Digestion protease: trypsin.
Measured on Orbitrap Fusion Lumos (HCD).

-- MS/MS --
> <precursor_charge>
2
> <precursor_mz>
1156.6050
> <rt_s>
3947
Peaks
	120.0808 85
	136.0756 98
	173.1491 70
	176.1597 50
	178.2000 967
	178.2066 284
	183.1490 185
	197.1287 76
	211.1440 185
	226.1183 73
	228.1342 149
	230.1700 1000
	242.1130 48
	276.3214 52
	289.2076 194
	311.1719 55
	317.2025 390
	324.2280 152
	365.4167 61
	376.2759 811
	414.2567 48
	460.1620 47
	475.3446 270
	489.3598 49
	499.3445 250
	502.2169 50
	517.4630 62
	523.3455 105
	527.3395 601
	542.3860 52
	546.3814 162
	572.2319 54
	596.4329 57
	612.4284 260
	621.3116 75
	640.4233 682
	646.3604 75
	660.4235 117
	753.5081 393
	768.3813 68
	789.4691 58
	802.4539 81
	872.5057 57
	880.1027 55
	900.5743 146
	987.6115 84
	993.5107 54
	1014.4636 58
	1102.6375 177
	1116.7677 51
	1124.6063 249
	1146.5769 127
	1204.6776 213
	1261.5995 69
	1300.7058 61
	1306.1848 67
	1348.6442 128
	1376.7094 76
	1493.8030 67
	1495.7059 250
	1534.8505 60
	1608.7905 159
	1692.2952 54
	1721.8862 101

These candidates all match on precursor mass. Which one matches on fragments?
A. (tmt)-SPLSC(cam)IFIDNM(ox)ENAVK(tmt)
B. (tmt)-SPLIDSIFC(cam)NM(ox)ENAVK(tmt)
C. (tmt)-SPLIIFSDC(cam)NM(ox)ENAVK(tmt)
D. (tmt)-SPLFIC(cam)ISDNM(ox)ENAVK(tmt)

Pick C, (tmt)-SPLIIFSDC(cam)NM(ox)ENAVK(tmt).

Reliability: very high, 99%
What each peak is:
120.0808 F immonium
183.1490 internal PL-CO
211.1440 internal PL
230.1700 intact tag
289.2076 a1
317.2025 b1
324.2280 internal PLI
376.2759 y1
414.2567 b2
475.3446 y2
499.3445 a3
527.3395 b3
546.3814 y3
612.4284 a4
640.4233 b4
660.4235 y4
753.5081 b5
789.4691 y5
872.5057 y6-CH4SO
900.5743 b6
987.6115 b7
1102.6375 b8
1124.6063 precursor-CH4SO 2+
1146.5769 y8-CH4SO
1261.5995 y9-CH4SO
1348.6442 y10-CH4SO
1376.7094 b10
1495.7059 y11-CH4SO
1608.7905 y12-CH4SO